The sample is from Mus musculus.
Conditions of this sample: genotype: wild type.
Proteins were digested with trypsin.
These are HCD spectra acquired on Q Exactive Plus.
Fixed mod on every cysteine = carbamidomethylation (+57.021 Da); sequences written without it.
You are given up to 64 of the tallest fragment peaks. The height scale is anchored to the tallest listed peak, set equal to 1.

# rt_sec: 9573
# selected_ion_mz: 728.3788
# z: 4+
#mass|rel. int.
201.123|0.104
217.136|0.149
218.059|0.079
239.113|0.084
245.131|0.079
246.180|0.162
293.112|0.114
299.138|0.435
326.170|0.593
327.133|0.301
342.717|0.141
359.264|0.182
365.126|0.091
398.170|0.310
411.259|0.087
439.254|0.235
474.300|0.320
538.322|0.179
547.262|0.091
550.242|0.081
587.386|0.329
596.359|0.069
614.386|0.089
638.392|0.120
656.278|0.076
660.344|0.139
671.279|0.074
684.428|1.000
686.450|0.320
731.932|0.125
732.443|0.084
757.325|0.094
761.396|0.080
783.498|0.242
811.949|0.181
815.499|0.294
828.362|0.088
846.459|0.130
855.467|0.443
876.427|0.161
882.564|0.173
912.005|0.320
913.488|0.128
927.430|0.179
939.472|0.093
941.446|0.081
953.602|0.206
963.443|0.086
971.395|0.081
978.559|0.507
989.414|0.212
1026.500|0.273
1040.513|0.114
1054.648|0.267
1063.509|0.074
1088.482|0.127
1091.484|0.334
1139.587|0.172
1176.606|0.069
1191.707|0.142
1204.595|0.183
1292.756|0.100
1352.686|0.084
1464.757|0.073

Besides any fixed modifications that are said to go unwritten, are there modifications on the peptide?
Modifications to report: none.

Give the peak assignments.
684.428 = y6, 326.170 = int PLD, 855.467 = y16(2+), 299.138 = a2, 912.005 = y17(2+), 398.170 = b3, 327.133 = b2, 1054.648 = y10, 783.498 = y7, 439.254 = int PLDL, 989.414 = b9, 953.602 = y9, 359.264 = y3, 811.949 = y15(2+), 538.322 = int PLDLV, 882.564 = y8, 246.180 = y2, 1191.707 = y11, 342.717 = y6(2+), 846.459 = y16-H2O(2+), 1088.482 = b10, 731.932 = y14(2+), 201.123 = int LS, 1292.756 = y12, 365.126 = int CGF, 239.113 = int TH, 218.059 = int CG, 671.279 = b5, 596.359 = y11(2+)

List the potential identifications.
YYALCGFGGVLSCGLTHTAVVPLDLVK
Estimated confidence: 99%

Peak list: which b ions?
b2, b3, b5, b9 and b10.

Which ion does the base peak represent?
The identity of the m/z 684.428 peak is y6: the last 6 residues (PLDLVK), charge 1+.